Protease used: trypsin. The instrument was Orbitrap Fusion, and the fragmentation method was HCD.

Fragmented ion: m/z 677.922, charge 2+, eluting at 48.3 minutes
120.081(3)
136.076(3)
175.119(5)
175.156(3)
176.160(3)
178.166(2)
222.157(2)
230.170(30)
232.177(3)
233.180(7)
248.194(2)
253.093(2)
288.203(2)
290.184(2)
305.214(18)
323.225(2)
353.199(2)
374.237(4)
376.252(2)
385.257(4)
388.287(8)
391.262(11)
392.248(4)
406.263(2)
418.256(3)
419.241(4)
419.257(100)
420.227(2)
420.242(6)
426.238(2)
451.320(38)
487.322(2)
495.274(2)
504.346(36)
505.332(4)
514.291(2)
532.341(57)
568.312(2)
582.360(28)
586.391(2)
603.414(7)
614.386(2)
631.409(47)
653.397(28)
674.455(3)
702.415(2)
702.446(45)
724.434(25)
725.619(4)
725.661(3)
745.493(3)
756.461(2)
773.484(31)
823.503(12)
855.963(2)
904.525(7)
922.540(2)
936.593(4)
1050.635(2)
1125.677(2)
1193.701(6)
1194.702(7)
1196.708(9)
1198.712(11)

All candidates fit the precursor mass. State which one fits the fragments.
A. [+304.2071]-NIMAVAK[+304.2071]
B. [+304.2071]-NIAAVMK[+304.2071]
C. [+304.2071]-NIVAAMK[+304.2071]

The answer is C, [+304.2071]-NIVAAMK[+304.2071].

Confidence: 0.99
Peak annotations: 419.26 b1 | 532.34 b2 | 631.41 b3 | 702.45 b4 | 451.32 y1 | 504.35 a2 | 773.48 b5 | 582.36 y2 | 653.40 y3 | 724.43 y4 | 305.21 whole tag | 823.50 y5 | 391.26 a1 | 603.41 a3 | 904.53 b6 | 936.59 y6 | 745.49 a5 | 674.46 a4 | 614.39 b3-NH3 | 756.46 b5-NH3